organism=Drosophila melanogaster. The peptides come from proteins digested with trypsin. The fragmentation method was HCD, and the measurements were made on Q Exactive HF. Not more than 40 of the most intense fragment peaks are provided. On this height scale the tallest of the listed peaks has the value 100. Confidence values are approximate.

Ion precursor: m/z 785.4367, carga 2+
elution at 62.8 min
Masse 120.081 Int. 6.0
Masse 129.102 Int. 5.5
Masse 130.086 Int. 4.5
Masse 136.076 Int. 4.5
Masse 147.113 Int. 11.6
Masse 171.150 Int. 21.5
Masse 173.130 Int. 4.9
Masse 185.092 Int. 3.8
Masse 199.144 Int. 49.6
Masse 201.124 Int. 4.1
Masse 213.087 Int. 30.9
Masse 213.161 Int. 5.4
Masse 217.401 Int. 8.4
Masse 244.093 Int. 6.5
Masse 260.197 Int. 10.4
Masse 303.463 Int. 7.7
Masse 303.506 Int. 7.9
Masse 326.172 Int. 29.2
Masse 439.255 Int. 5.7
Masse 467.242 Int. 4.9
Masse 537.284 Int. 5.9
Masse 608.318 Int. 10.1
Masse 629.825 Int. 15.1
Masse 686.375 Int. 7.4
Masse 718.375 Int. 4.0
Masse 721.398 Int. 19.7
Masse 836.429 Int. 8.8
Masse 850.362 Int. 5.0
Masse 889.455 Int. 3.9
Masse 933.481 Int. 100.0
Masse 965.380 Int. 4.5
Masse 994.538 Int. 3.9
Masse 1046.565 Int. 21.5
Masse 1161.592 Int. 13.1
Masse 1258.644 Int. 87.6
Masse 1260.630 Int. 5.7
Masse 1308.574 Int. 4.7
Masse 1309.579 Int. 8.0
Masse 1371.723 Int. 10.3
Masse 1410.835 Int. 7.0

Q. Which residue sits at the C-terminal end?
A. Arginine, symbol R.

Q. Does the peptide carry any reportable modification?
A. None.

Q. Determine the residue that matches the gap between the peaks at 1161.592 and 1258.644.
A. Difference 97.052, in line with proline (P) (residue mass 97.053).

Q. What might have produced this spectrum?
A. VVLPDLPDIANFTR
ID confidence: secure

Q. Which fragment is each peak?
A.
imm. F	120.081
a2	171.150
PD-CO internal	185.092
b2	199.144
PD internal	213.087
VL internal	213.161
LPD internal	326.172
LPDL internal	439.255
y8++	467.242
y4	537.284
y5	608.318
y11++	629.825
y12++	686.375
y6	721.398
y7	836.429
y8	933.481
y9	1046.565
y10	1161.592
y11	1258.644
y12	1371.723

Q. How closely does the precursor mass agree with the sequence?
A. The calculated m/z comes out at 785.4354, for an error of +1.7 ppm.